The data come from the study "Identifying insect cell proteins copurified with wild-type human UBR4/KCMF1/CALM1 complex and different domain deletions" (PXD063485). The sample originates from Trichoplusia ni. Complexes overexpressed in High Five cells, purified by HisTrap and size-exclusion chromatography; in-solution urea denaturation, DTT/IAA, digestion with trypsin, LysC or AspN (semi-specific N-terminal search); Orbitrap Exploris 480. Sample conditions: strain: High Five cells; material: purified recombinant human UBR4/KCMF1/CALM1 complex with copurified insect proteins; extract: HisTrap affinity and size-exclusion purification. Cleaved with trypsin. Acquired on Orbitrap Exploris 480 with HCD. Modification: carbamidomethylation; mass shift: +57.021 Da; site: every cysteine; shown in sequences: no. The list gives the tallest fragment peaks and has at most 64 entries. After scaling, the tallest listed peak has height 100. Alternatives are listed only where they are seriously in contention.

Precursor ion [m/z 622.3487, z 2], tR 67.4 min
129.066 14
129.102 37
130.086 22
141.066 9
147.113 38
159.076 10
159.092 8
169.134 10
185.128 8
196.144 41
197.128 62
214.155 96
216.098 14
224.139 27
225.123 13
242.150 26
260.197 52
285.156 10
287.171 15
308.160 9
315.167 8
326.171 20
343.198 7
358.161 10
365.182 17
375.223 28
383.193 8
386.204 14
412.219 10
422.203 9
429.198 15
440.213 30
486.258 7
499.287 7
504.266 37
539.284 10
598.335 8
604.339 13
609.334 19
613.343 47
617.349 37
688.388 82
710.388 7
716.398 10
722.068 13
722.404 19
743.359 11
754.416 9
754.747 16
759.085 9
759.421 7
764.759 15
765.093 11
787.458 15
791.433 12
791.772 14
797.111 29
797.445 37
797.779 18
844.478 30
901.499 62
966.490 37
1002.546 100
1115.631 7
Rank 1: QLTGGVAIEDLK (99%)
Modified residues: none
Molecular formula: C54H94N14O19
Share of listed intensity explained: 67%
Bonds covered: 11 of 11
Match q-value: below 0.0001
Precursor neutral mass: 1242.683 Da
Order not fixed by the main ion series: none
Matched peaks:
mz,ion
147.113,y(1)
260.197,y(2)
375.223,y(3)
504.266,y(4)
617.349,y(5)
688.388,y(6)
787.458,y(7)
844.478,y(8)
901.499,y(9)
1002.546,y(10)
1115.631,y(11)
242.150,b(2)
343.198,b(3)
129.102,y(1)-H2O
130.086,y(1)-NH3
486.258,y(4)-H2O
224.139,b(2)-H2O
225.123,b(2)-NH3
326.171,b(3)-NH3
383.193,b(4)-NH3
440.213,b(5)-NH3
539.284,b(6)-NH3
609.334,b(7)-H2O
966.490,b(10)-H2O
214.155,a(2)
613.343,p-H2O²⁺
141.066,internal TG-H2O
159.076,internal TG
185.128,internal AI
216.098,internal TGG
285.156,internal GGVA
315.167,internal TGGV
358.161,internal IED
429.198,internal AIED